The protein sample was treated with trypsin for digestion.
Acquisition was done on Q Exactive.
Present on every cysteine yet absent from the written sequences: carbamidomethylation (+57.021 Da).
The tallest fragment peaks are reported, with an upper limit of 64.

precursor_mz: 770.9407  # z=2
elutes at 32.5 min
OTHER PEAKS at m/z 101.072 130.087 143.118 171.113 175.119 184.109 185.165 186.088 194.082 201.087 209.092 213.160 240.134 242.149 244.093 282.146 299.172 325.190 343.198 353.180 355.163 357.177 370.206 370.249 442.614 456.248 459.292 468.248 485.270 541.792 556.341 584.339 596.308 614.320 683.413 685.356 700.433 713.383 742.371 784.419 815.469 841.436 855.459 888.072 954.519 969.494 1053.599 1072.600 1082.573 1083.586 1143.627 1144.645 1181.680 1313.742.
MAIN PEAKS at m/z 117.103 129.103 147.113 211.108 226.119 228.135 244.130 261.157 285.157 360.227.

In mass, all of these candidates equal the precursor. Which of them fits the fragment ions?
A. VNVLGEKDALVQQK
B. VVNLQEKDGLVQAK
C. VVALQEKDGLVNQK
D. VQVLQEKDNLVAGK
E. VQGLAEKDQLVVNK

E
Matches (b and y ions) = 2 for A, 1 for B, 2 for C, 3 for D and 15 for E.

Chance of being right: 99%
Annotated peaks: 147.11 = y1 +K | 261.16 = y2 +N | 360.23 = y3 +V | 459.29 = y4 +V | 700.43 = y6 +QL | 815.47 = y7 +D | 1072.60 = y9 +EK | 1143.63 = y10 +A | 1313.74 = y12 +GL | 228.14 = b2 +VQ | 285.16 = b3 +G | 841.44 = b8 | 969.49 = b9 +Q | 1082.57 = b10 +L | 541.79 = b10++ | 129.10 = y1-H2O | 130.09 = y1-NH3 | 244.13 = y2-NH3 | 343.20 = y3-NH3 | 683.41 = y6-NH3 | 211.11 = b2-NH3 | 143.12 = internal-GL-CO | 171.11 = internal-GL | 185.17 = internal-LV-CO | 186.09 = internal-QG | 201.09 = internal-AE | 213.16 = internal-LV | 242.15 = internal-QL | 244.09 = internal-DQ | 299.17 = internal-QGL | 357.18 = internal-DQL | 370.21 = internal-QGLA | 456.25 = internal-DQLV | 485.27 = internal-KDQL | 101.07 = imm Q